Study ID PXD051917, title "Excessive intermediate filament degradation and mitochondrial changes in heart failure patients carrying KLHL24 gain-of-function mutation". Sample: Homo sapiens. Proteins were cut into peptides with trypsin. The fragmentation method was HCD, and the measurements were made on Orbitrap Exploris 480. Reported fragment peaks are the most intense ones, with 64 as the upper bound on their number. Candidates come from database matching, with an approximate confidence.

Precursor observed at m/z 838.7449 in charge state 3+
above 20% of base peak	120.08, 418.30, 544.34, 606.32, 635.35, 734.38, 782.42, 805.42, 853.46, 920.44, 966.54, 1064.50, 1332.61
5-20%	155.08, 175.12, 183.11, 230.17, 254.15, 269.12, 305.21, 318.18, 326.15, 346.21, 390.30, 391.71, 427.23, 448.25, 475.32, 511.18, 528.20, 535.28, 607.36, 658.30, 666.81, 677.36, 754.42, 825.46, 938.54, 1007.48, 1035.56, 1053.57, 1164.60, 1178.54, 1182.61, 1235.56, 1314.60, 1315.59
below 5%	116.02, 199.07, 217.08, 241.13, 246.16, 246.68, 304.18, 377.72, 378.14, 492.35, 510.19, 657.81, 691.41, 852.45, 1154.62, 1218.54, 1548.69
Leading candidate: [TMTpro]-IGC[Carbamidomethyl]FALSEPGNGSDAGAASTTAR
Probability: 99%
PTMs: a TMTpro tag on the N-terminus and carbamidomethylation on C3
Elemental formula: C98[13C]7H169N29[15N]2O38S
Share of listed intensity explained: 86%
Bonds covered: 21 of 22
Source protein: Short-chain specific acyl-CoA dehydrogenase, mitochondrial (ACADS, P16219)
Taxon: Homo sapiens
Fragment ions: Imm-F = 120.08, int. PG = 155.08, y1 = 175.12, int. SE-H2O = 199.07, int. SE = 217.08, y2 = 246.16, int. PGN = 269.12, whole tag = 305.21, int. PGNG = 326.15, a1 = 390.30, b1 = 418.30, y4 = 448.25, b2 = 475.32, int. PGNGSD = 528.20, y5 = 535.28, y6 = 606.32, a3 = 607.36, b3 = 635.35, y15-H2O++ = 657.81, y15-NH3++ = 658.30, y15++ = 666.81, y7 = 677.36, y8 = 734.38, a4 = 754.42, b4 = 782.42, y9 = 805.42, a5 = 825.46, b5 = 853.46, y10 = 920.44, a6 = 938.54, b6 = 966.54, y11 = 1007.48, b7-H2O = 1035.56, b7 = 1053.57, y12 = 1064.50, a8 = 1154.62, b8-H2O = 1164.60, y13 = 1178.54, b8 = 1182.61, y14-NH3 = 1218.54, y14 = 1235.56, y15-H2O = 1314.60, y15-NH3 = 1315.59, y15 = 1332.61, y17 = 1548.69